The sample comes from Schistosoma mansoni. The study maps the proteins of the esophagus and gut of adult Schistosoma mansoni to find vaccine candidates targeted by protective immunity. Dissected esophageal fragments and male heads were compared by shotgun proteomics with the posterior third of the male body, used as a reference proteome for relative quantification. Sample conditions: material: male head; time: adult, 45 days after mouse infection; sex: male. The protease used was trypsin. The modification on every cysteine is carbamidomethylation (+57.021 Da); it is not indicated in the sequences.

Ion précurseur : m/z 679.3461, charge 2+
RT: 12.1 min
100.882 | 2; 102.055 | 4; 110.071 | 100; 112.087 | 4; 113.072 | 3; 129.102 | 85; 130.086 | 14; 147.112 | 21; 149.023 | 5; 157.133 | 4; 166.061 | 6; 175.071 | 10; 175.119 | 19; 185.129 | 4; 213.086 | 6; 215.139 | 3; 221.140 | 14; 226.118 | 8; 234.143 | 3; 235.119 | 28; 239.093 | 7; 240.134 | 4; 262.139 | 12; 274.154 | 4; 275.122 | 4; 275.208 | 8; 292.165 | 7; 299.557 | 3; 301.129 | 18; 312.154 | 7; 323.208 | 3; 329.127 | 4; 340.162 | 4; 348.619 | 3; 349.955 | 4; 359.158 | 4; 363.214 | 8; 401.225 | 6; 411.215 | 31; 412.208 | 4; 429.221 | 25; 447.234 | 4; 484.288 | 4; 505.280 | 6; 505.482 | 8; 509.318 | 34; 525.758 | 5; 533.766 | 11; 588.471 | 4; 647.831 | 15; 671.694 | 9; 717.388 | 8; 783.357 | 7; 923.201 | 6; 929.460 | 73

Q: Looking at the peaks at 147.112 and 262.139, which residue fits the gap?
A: A residue mass of 115.027, that of aspartate (D), matches the observed gap of 115.027.

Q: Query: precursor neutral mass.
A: Evaluating 2 × (m/z − 1.00728) gives 1356.678 Da.

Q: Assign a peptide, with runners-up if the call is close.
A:
- KYHPDVNKNDK (secure, 99%)

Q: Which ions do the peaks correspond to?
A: 110.071 -> imm(H), 129.102 -> y1-H2O, 130.086 -> y1-NH3, 147.112 -> y1, 213.086 -> internal PD, 235.119 -> internal HP, 262.139 -> y2, 274.154 -> b2-H2O, 292.165 -> b2, 301.129 -> internal YH, 312.154 -> internal PDV, 359.158 -> y3-NH3, 401.225 -> a3, 411.215 -> b3-H2O, 429.221 -> b3, 533.766 -> y9++, 717.388 -> y6, 929.460 -> y8

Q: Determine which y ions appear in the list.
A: y1, y2, y6, y8 and y9.

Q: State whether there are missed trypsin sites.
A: The count is 2, after K1 and K8.